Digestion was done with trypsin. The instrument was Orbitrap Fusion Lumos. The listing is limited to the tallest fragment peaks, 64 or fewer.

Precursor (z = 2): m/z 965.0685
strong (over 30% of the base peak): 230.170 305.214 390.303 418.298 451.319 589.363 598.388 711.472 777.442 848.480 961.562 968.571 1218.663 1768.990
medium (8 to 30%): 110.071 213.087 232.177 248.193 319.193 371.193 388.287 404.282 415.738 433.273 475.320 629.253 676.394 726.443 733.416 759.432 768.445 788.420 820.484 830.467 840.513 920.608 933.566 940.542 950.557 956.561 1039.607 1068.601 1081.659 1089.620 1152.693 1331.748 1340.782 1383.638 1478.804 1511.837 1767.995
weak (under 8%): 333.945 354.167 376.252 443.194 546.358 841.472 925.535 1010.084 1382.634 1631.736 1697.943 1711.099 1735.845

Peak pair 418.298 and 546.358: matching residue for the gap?
The two peaks differ by 128.060; this matches glutamine (Q), residue mass 128.059.

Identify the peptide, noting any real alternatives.
(+304.21)-LQSLQSELQFK(+304.21) (confidence 95%)

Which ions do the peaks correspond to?
451.32: y1+
598.39: y2+
726.44: y3+
968.57: y5+
1511.84: y10+
418.30: b1+
546.36: b2+
961.56: b6+
1331.75: b9+
1478.80: b10+
950.56: y5-H2O+
390.30: a1+
933.57: a6+
956.56: precursor-NH3++
371.19: int. ELQ
305.21: whole tag

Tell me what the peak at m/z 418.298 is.
mz=418.298; ion=b1+; description=the first residue (L), charge 1+

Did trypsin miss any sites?
Zero missed sites.

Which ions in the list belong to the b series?
b1, b2, b6, b9 and b10.